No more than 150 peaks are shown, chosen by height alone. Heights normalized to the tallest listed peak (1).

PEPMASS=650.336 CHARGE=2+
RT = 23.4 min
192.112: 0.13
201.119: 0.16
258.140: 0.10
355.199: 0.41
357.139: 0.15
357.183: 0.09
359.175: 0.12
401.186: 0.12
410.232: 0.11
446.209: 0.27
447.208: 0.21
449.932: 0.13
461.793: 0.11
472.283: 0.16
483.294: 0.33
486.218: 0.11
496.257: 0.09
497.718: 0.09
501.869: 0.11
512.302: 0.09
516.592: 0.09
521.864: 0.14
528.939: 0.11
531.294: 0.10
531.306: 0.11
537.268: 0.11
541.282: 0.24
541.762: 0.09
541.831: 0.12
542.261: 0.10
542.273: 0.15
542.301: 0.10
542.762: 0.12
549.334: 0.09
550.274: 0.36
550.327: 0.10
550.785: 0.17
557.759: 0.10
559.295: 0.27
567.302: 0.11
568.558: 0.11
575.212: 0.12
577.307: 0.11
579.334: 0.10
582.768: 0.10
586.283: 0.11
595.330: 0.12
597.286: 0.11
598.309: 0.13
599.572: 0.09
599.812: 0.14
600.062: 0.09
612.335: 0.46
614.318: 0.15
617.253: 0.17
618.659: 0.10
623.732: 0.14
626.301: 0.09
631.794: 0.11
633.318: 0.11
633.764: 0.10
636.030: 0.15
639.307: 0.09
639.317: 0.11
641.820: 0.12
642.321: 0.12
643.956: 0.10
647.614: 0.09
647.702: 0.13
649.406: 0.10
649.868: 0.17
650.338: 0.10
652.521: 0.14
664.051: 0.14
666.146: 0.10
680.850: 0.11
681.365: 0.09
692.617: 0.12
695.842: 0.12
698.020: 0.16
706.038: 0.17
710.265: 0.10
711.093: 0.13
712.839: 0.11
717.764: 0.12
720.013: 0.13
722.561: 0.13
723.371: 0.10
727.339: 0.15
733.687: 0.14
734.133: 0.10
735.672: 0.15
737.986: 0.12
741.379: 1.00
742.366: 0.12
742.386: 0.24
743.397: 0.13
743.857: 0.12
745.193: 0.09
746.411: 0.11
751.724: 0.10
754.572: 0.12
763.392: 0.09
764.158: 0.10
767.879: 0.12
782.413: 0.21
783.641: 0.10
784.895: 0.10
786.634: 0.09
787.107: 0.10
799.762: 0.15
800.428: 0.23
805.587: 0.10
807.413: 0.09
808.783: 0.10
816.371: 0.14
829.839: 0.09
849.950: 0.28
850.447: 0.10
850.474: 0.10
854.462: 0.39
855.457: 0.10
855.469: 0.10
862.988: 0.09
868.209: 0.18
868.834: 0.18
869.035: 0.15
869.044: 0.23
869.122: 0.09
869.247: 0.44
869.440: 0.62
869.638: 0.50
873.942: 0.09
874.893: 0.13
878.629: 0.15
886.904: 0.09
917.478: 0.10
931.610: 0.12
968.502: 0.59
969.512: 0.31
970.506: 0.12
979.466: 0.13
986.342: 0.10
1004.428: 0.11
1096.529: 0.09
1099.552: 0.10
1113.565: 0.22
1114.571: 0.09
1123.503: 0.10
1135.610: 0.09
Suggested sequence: SLMNLEEKPAPA (0.99)
PTMs: none
Elemental formula: C56H94N14O19S
Backbone bonds with an ion: 9 of 11
Source protein: Apolipoprotein A-II (Apoa2, P09813)
Organism: Mus musculus
Observed mass: 1298.657 Da
Peaks accounted for: 258.140 [y3], 355.199 [y4], 483.294 [y5], 612.335 [y6], 741.379 [y7], 854.462 [y8], 968.502 [y9], 1099.552 [y10], 550.274 [y10 2+], 201.119 [b2], 446.209 [b4], 559.295 [b5], 1113.565 [b10], 723.371 [y7-H2O], 541.762 [y10-NH3 2+], 598.309 [y11-NH3 2+], 541.282 [b5-H2O], 542.261 [b5-NH3], 1096.529 [b10-NH3], 597.286 [b11-NH3 2+], 531.294 [a5], 641.820 [parent-NH3 2+], 650.338 [parent 2+], 359.175 [int(LMN)], 486.218 [int(NLEE)], 642.321 [parent-NH3 2+ iso1], 742.386 [y7 iso1], 855.469 [y8 iso1], 969.512 [y9 iso1], 1114.571 [b10 iso1]

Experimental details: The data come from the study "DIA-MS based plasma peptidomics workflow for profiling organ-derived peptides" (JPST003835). Sampled organism(s): Mus musculus. Conditions of this sample: material: kidney; extract: endogenous peptide extract. Was there a digestion step? No, the peptides were measured without protease treatment. For these measurements the instrument was timsTOF HT.